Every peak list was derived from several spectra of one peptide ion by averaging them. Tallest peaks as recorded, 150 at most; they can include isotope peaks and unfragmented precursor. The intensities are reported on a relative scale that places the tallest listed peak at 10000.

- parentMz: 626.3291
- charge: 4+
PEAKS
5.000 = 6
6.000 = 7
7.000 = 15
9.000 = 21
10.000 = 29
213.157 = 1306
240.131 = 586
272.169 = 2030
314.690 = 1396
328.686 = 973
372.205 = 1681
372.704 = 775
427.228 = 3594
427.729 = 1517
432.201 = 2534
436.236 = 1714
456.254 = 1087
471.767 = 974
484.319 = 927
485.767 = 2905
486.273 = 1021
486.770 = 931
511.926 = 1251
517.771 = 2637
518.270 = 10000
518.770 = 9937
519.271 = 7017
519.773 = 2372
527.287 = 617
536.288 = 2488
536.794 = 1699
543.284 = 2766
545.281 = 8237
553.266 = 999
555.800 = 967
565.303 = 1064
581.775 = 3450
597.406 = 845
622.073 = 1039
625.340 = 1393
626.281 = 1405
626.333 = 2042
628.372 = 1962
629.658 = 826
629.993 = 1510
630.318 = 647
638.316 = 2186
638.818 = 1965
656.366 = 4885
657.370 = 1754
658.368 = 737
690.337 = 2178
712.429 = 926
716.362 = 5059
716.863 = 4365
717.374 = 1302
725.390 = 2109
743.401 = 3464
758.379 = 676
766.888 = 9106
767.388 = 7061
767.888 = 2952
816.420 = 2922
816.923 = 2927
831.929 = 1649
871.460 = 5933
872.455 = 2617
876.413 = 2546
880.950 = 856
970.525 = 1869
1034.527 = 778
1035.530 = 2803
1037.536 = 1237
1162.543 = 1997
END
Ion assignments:
* 690.337 = y7
* 876.413 = y8 +W
* 553.266 = y10++ +TQ
* 1162.543 = y11 +G
* 581.775 = y11++
* 638.316 = y12++ +L
* 716.362 = y14++ +GV
* 766.888 = y15++ +T
* 816.420 = y16++ +V
* 456.254 = b4
* 543.284 = b5 +S
* 656.366 = b6 +L
* 328.686 = b6++
* 743.401 = b7 +S
* 372.205 = b7++
* 871.460 = b8 +Q
* 436.236 = b8++
* 970.525 = b9 +V
* 485.767 = b9++
* 536.288 = b10++ +T
* 758.379 = y15-NH3++
* 725.390 = b7-H2O
* 427.228 = b8-H2O++
* 527.287 = b10-H2O++
* 555.800 = b11-H2O++
* 628.372 = a6
* 622.073 = prec-NH3++++
* 626.333 = prec++++
* 213.157 = int. VL
* 372.704 = b7++ 13C
* 427.729 = b8-H2O++ 13C
* 486.273 = b9++ 13C
* 486.770 = b9++ 13C2
* 536.794 = b10++ 13C
* 638.818 = y12++ 13C
* 657.370 = b6 13C
* 658.368 = b6 13C2
* 716.863 = y14++ 13C
* 717.374 = y14++ 13C2
* 767.388 = y15++ 13C
* 767.888 = y15++ 13C2
* 816.923 = y16++ 13C
* 872.455 = b8 13C
Candidate: GRLESLSQVTGVLGTQWGDEGKGK [high, 99%]
Modified residues: none | Chemical formula: C107H176N32O37 | Explained intensity: 62% | Stretches of unproven order: G1-E4, G11-V12, T15-Q16, G18-K24

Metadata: Sample organism: Zea mays. Precursors were fragmented using CID.